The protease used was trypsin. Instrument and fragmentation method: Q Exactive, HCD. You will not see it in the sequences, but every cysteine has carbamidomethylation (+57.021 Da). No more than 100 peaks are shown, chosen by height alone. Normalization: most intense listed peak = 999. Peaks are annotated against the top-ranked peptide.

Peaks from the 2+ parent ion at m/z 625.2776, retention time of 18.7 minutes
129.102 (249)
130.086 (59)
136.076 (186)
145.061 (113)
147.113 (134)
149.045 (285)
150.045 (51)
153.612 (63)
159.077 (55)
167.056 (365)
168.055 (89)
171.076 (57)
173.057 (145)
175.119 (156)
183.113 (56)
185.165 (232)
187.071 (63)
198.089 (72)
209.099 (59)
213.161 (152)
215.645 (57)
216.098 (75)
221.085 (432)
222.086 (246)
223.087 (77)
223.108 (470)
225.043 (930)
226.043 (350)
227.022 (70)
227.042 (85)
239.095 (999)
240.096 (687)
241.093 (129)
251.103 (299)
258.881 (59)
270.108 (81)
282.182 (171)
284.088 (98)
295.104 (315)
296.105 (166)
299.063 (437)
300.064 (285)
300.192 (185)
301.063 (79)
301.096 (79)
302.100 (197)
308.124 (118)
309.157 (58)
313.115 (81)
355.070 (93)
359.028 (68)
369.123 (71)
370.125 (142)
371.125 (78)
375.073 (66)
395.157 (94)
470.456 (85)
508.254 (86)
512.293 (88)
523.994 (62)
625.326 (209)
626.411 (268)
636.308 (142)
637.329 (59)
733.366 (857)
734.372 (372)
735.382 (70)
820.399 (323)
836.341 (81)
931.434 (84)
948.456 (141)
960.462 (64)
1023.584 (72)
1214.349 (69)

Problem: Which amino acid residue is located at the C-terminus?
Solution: Arginine, i.e. R.

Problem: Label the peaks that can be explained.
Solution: 733.366 -> y7+, 734.372 -> y7+ 13C, 820.399 -> y8+, 302.100 -> b3+, 175.119 -> y1+, 173.057 -> b2+, 636.308 -> y6+, 948.456 -> y9+, 145.061 -> a2+, 284.088 -> b3-H2O+, 508.254 -> y4+, 931.434 -> y9-NH3+

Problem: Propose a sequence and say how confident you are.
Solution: DGEQSPGATMTR (confident, 99%)